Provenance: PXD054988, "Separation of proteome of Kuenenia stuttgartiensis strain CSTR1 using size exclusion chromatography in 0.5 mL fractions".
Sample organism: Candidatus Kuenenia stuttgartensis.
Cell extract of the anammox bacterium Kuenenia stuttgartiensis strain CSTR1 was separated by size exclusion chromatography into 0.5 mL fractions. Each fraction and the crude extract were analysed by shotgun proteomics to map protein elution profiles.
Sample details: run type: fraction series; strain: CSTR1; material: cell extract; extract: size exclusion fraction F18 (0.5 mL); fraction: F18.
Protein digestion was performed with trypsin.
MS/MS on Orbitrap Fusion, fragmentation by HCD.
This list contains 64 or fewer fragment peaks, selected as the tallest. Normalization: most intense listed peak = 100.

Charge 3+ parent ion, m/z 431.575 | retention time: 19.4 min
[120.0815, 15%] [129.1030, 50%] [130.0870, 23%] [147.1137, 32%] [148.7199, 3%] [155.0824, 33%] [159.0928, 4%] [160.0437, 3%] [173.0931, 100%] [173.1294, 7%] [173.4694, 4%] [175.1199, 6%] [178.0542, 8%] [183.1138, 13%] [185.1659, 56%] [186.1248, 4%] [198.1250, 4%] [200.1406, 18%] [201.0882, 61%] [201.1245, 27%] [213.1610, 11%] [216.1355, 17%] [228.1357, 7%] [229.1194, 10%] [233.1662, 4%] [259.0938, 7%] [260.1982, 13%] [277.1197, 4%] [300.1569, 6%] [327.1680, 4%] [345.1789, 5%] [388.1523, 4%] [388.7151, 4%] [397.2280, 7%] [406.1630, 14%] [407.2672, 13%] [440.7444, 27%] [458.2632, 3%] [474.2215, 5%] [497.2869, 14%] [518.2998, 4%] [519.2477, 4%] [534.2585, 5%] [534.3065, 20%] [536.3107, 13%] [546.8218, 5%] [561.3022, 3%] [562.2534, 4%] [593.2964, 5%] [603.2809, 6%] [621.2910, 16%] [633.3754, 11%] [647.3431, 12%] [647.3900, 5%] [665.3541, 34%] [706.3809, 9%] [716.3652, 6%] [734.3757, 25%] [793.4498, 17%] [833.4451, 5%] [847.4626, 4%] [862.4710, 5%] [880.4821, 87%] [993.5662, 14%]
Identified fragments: y1 +K (147.1137), y2 +I (260.1982), y3 +F (407.2672), y4 +E (536.3107), y5 +E (665.3541), y6 +K (793.4498), y6++ (397.2280), y7 +S (880.4821), y7++ (440.7444), y8 +I (993.5662), y8++ (497.2869), y9++ +V (546.8218), b2 +AE (201.0882), b3 +V (300.1569), y1-H2O (129.1030), y1-NH3 (130.0870), y4-H2O (518.2998), y5-H2O (647.3431), y6-NH3++ (388.7151), y7-H2O (862.4710), a2 (173.0931), int IS-CO (173.1294), int IS-H2O (183.1138), int VI-CO (185.1659), int SK-H2O (198.1250), int IS (201.1245), int VI (213.1610), int SK (216.1355), int EV (229.1194), int EE (259.0938), int EF (277.1197), int SKE-H2O (327.1680), int SKE (345.1789), int EEF-H2O (388.1523), int EEF (406.1630), int ISKE (458.2632), int SKEE (474.2215), int EEFI (519.2477), int KEEF (534.2585), imm(F) (120.0815)
Suggested sequence: AEVISKEEFIK - 0.99
Formula: C59H97N13O19; Calculated mass: 1291.7024 Da; Share of listed intensity explained: 78%; Bond coverage: 9 of 10; Species: Kuenenia stuttgartiensis; Observed mass: 1291.703 Da; Residues whose order the peaks leave open: A1-E2